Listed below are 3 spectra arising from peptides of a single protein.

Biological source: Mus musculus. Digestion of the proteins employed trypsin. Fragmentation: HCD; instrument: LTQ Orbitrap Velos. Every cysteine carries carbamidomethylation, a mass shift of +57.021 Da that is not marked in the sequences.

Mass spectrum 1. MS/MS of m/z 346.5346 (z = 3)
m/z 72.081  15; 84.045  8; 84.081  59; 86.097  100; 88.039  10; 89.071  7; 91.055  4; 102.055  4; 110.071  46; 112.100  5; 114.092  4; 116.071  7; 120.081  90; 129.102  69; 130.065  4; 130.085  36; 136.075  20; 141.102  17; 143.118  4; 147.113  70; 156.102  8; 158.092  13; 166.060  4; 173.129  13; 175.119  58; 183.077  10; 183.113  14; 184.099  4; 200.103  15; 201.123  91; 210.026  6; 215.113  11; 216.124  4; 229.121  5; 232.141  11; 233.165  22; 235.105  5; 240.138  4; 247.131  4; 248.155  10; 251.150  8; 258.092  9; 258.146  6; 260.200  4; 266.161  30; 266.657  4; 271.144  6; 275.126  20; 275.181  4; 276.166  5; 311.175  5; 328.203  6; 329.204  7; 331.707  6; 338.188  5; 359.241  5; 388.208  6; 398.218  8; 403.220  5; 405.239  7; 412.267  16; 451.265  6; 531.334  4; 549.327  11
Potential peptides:
1. DLFLHHKK [good, 95%]
Identified fragments:
m/z 72.081  15 = none; 84.045  8 = none; 84.081  59 = imm(K-NH3); 86.097  100 = imm(L/I); 88.039  10 = a1; 89.071  7 = none; 91.055  4 = none; 102.055  4 = none; 110.071  46 = imm(H); 112.100  5 = none; 114.092  4 = none; 116.071  7 = none; 120.081  90 = imm(F); 129.102  69 = y1-H2O; 130.065  4 = none; 130.085  36 = y1-NH3; 136.075  20 = none; 141.102  17 = none; 143.118  4 = none; 147.113  70 = y1; 156.102  8 = none; 158.092  13 = none; 166.060  4 = none; 173.129  13 = none; 175.119  58 = none; 183.077  10 = none; 183.113  14 = none; 184.099  4 = none; 200.103  15 = none; 201.123  91 = a2; 210.026  6 = none; 215.113  11 = none; 216.124  4 = none; 229.121  5 = b2; 232.141  11 = none; 233.165  22 = none; 235.105  5 = none; 240.138  4 = none; 247.131  4 = HH-CO internal; 248.155  10 = none; 251.150  8 = LH internal; 258.092  9 = none; 258.146  6 = none; 260.200  4 = none; 266.161  30 = HK internal; 266.657  4 = y4-NH3^2+; 271.144  6 = none; 275.126  20 = HH internal; 275.181  4 = none; 276.166  5 = none; 311.175  5 = none; 328.203  6 = none; 329.204  7 = none; 331.707  6 = y5^2+; 338.188  5 = none; 359.241  5 = none; 388.208  6 = LHH internal; 398.218  8 = FLH internal; 403.220  5 = HHK internal; 405.239  7 = y6^2+; 412.267  16 = y3; 451.265  6 = none; 531.334  4 = none; 549.327  11 = y4

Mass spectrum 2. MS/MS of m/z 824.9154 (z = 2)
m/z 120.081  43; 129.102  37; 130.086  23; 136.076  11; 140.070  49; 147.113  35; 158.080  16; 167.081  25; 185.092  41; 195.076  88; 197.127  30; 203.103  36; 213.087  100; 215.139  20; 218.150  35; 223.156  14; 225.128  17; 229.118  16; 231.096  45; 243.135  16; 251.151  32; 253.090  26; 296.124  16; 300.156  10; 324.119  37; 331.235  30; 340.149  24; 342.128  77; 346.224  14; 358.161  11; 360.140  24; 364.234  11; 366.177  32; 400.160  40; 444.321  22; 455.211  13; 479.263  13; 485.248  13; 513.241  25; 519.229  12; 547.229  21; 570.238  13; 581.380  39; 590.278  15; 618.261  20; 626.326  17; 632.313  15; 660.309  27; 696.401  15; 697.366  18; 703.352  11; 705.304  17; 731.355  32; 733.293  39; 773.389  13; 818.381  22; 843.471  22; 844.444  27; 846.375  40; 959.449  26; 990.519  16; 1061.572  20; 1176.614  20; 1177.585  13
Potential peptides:
1. ETELDAFFDHLLAK [firm, 99%]
Identified fragments:
m/z 120.081  43 = imm(F); 129.102  37 = y1-H2O; 130.086  23 = y1-NH3; 136.076  11 = none; 140.070  49 = none; 147.113  35 = y1; 158.080  16 = none; 167.081  25 = none; 185.092  41 = none; 195.076  88 = none; 197.127  30 = none; 203.103  36 = a2; 213.087  100 = b2-H2O; 215.139  20 = none; 218.150  35 = y2; 223.156  14 = none; 225.128  17 = none; 229.118  16 = none; 231.096  45 = b2; 243.135  16 = none; 251.151  32 = none; 253.090  26 = none; 296.124  16 = none; 300.156  10 = LDA internal; 324.119  37 = none; 331.235  30 = y3; 340.149  24 = ELD-H2O internal; 342.128  77 = b3-H2O; 346.224  14 = none; 358.161  11 = ELD internal; 360.140  24 = b3; 364.234  11 = HLL internal; 366.177  32 = DHL internal; 400.160  40 = FDH internal; 444.321  22 = y4; 455.211  13 = b4-H2O; 479.263  13 = DHLL internal; 485.248  13 = none; 513.241  25 = none; 519.229  12 = none; 547.229  21 = FFDH internal; 570.238  13 = b5-H2O; 581.380  39 = y5; 590.278  15 = none; 618.261  20 = none; 626.326  17 = none; 632.313  15 = none; 660.309  27 = none; 696.401  15 = y6; 697.366  18 = none; 703.352  11 = none; 705.304  17 = none; 731.355  32 = none; 733.293  39 = none; 773.389  13 = none; 818.381  22 = none; 843.471  22 = y7; 844.444  27 = none; 846.375  40 = none; 959.449  26 = none; 990.519  16 = none; 1061.572  20 = y9; 1176.614  20 = y10; 1177.585  13 = none

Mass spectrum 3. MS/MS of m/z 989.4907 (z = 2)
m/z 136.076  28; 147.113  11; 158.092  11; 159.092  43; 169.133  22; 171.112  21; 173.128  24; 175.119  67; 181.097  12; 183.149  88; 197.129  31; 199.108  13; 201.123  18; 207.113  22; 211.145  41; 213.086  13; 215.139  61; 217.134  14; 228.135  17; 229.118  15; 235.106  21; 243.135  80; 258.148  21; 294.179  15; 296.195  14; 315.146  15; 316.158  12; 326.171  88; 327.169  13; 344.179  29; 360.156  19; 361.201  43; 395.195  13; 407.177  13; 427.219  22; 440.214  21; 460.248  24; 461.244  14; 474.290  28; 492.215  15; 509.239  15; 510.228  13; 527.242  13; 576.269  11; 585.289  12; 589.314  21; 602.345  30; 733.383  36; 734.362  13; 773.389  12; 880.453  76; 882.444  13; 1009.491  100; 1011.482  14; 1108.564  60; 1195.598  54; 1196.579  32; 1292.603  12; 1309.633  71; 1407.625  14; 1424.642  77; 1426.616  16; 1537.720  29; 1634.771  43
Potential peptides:
1. LETPLDNSVEFMQIWR [firm, 99%]
Identified fragments:
m/z 136.076  28 = none; 147.113  11 = none; 158.092  11 = y1-NH3; 159.092  43 = imm(W); 169.133  22 = none; 171.112  21 = TP-CO internal; 173.128  24 = none; 175.119  67 = y1; 181.097  12 = TP-H2O internal; 183.149  88 = PL-CO internal; 197.129  31 = none; 199.108  13 = TP internal; 201.123  18 = LD-CO internal; 207.113  22 = none; 211.145  41 = PL internal; 213.086  13 = none; 215.139  61 = a2; 217.134  14 = none; 228.135  17 = none; 229.118  15 = LD internal; 235.106  21 = none; 243.135  80 = b2; 258.148  21 = none; 294.179  15 = none; 296.195  14 = none; 315.146  15 = none; 316.158  12 = none; 326.171  88 = b3-H2O; 327.169  13 = none; 344.179  29 = b3; 360.156  19 = none; 361.201  43 = y2; 395.195  13 = none; 407.177  13 = FMQ internal; 427.219  22 = TPLD internal; 440.214  21 = PLDN internal; 460.248  24 = none; 461.244  14 = none; 474.290  28 = y3; 492.215  15 = none; 509.239  15 = none; 510.228  13 = none; 527.242  13 = none; 576.269  11 = none; 585.289  12 = none; 589.314  21 = none; 602.345  30 = y4; 733.383  36 = y5; 734.362  13 = none; 773.389  12 = none; 880.453  76 = y6; 882.444  13 = none; 1009.491  100 = y7; 1011.482  14 = none; 1108.564  60 = y8; 1195.598  54 = y9; 1196.579  32 = none; 1292.603  12 = y10-NH3; 1309.633  71 = y10; 1407.625  14 = y11-NH3; 1424.642  77 = y11; 1426.616  16 = none; 1537.720  29 = y12; 1634.771  43 = y13

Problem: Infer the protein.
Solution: Secretagogin (Scgn, Q91WD9).

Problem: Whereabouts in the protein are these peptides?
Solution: ETELDAFFDHLLAK (34-47), LETPLDNSVEFMQIWR (100-115), DLFLHHKK (136-143).

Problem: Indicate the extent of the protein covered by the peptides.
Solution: The peptides include 38 of the 276 residues of the protein (14%).